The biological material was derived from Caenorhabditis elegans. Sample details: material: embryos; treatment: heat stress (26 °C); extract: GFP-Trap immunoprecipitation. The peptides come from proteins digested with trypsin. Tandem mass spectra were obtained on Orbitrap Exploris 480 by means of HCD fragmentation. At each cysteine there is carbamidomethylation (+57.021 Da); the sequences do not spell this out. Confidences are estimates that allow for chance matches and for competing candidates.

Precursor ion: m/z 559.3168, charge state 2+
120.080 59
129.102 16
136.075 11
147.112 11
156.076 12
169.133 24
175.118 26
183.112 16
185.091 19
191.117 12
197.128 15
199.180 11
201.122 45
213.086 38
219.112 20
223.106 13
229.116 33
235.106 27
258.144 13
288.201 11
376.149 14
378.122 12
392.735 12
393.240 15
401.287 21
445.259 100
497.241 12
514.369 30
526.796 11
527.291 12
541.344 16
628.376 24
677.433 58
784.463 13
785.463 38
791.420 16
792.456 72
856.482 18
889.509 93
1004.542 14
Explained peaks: [(175.118, "y1 +R"), (288.201, "y2 +I"), (401.287, "y3 +L"), (514.369, "y4 +L"), (677.433, "y5 +Y"), (792.456, "y6 +D"), (889.509, "y7 +P"), (445.259, "y7^2+"), (1004.542, "y8 +D"), (229.116, "b2 +ID"), (201.122, "a2"), (185.091, "int. DP-28"), (213.086, "int. DP"), (376.149, "int. PDY"), (136.075, "imm Y")]
Proposed peptide: IDPDYLLIR (near certain, 99%)
Mods: none
Monoisotopic mass: 1116.6179 Da
Precursor mass error: +1.0 ppm
Share of listed intensity explained: 57%
Backbone bonds with an ion: 8 of 8
Species: Caenorhabditis elegans
Observed mass: 1116.619 Da
Stretches of unproven order: none